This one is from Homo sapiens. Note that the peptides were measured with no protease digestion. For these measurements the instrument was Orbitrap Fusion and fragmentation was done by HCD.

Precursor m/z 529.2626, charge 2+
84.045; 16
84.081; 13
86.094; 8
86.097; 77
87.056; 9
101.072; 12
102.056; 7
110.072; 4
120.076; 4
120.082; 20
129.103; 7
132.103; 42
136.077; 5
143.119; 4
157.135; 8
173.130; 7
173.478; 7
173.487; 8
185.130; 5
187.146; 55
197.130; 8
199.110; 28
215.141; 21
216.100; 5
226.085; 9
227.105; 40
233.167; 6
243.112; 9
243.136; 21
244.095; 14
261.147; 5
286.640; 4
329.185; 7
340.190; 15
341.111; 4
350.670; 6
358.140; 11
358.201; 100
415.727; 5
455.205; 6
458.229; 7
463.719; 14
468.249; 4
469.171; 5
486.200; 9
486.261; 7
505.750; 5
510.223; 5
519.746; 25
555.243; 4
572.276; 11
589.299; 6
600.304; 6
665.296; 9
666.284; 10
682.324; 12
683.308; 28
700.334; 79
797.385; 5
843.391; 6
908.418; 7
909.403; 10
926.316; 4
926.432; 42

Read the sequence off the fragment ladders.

The neutral mass is 1056.511 Da for the 2+ precursor at m/z 529.2626.

Series: y; read from: C-terminus; start: water plus a proton (19.018):
y1 132.103: +113.085 = L/I
y2 261.147: +129.044 = E
y3 358.201: +97.054 = P
y4 486.261: +128.060 = Q
y5 600.304: +114.043 = N
y7 843.391: +243.087 = possibly D + Q, or E + N, or G + W (order not shown)
The gap from the last y ion to the whole peptide (MH+) is 214.13, which corresponds to possibly L/I + T (order not shown)

Start at 1.007 (a proton) and follow the b series from the N-terminus:
b2 215.141: +214.134 = possibly L/I + T (order not shown)
b3 329.185: +114.044 = N
b4 458.229: +129.044 = E
b5 572.276: +114.047 = N
b6 700.334: +128.058 = Q
b7 797.385: +97.051 = P
b8 926.432: +129.047 = E
Gap between the last b ion and the whole peptide (MH+, less water): 113.08 = L/I

Together the steps give <gap 214.134>NENQPEL, with each open stretch written as its mass. Each L may be isoleucine.

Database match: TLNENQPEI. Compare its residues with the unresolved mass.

214.134 Da is TL, whose residues add up to 214.132.
Its calculated mass is 1056.509 Da, and the precursor gives 1056.511.

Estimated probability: 0.99
Peak assignments:
immonium E-18: 84.045
immonium L/I: 86.097
immonium N: 87.056
immonium Q: 101.072
immonium E: 102.056
y1: 132.103
a2: 187.146
b2-18: 197.130
internal PE-28: 199.110
b2: 215.141
internal NE-28: 216.100
internal NE-18: 226.085
internal PE: 227.105
internal NQ: 243.112
y2-18: 243.136
internal NE: 244.095
y2: 261.147
b3: 329.185
y3-18: 340.190
internal NEN: 358.140
y3: 358.201
b4: 458.229
y4-18: 468.249
internal NENQ: 486.200
y4: 486.261
b5-17: 555.243
b5: 572.276
y5: 600.304
b6-18: 682.324
b6-17: 683.308
b6: 700.334
b7: 797.385
y7: 843.391
b8-18: 908.418
b8-17: 909.403
b8: 926.432